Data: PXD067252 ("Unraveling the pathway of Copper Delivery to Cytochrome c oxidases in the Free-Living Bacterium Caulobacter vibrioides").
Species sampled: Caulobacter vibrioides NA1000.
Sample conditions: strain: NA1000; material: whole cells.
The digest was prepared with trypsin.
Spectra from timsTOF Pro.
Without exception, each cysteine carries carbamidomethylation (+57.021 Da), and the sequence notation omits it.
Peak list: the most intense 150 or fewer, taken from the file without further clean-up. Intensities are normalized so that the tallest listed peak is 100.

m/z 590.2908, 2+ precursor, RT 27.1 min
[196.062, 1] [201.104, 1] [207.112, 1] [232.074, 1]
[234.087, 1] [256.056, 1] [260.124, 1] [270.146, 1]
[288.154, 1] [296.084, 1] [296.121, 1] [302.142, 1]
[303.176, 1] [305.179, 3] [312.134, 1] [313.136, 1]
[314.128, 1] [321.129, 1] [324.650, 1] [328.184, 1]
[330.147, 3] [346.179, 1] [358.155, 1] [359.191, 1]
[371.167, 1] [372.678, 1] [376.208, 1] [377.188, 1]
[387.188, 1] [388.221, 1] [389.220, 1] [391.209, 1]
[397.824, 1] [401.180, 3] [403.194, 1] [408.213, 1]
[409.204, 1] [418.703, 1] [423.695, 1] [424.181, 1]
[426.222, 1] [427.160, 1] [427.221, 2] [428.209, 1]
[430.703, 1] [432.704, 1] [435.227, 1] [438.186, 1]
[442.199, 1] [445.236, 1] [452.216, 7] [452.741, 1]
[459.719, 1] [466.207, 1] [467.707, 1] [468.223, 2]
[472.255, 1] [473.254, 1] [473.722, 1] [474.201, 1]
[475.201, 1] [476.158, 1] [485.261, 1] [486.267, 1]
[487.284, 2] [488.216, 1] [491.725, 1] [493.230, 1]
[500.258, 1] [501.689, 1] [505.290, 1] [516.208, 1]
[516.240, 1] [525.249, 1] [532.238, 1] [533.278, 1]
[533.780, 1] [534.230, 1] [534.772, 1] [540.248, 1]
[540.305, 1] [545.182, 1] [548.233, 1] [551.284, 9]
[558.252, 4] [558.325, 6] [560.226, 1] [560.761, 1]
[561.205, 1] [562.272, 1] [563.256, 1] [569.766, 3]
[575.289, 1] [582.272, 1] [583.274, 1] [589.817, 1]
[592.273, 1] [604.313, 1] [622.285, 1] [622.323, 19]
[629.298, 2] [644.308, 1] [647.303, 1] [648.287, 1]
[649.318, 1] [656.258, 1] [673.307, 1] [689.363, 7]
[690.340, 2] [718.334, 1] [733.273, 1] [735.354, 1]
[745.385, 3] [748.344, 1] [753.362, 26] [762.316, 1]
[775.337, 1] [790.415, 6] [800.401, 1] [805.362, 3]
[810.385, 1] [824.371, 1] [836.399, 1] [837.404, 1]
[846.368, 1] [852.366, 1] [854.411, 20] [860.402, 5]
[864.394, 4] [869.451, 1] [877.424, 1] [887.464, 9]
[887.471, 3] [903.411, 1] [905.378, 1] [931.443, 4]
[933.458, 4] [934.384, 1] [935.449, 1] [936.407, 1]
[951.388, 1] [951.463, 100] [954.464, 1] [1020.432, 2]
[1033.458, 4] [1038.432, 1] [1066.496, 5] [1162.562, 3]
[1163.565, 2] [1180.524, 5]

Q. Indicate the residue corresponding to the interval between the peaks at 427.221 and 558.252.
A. Measured gap 131.031 versus residue mass 131.040: a match to methionine (M).

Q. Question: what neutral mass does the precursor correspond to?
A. 1178.567 Da, which is the difference m/z − 1.00728 multiplied by 2.

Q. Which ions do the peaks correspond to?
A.
ion	m/z
y3-NH3	288.154
y3	305.179
internal-PTM	330.147
y7++	377.188
y4-CH4SO	388.221
b4-H2O	409.204
y8-H2O++	418.703
b4	427.221
y4	452.216
y5-CH4SO	487.284
y5-H2O	533.278
b5-H2O	540.248
y5	551.284
b5	558.252
y6-CH4SO	558.325
y6-H2O	604.313
y6	622.323
b6	629.298
y7-CH4SO	689.363
y7-H2O	735.354
y7	753.362
y8-CH4SO	790.415
y8-H2O	836.399
y8-H2O 13C	837.404
y8	854.411
y9-CH4SO	887.464
y9-H2O	933.458
y9	951.463
b10	1033.458
y10	1066.496

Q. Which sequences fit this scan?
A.
1. LDPTMAVM[+15.9949]TGK (secure)

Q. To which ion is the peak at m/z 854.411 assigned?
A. That's y8 at m/z 854.411, in other words the last 8 residues (TMAVMTGK), charge 1+.

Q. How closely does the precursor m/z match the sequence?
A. Against the calculated m/z of 590.2910, the error is -0.4 ppm.

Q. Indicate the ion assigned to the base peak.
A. m/z 951.463 is due to y9, that is, the last 9 residues (PTMAVMTGK), charge 1+.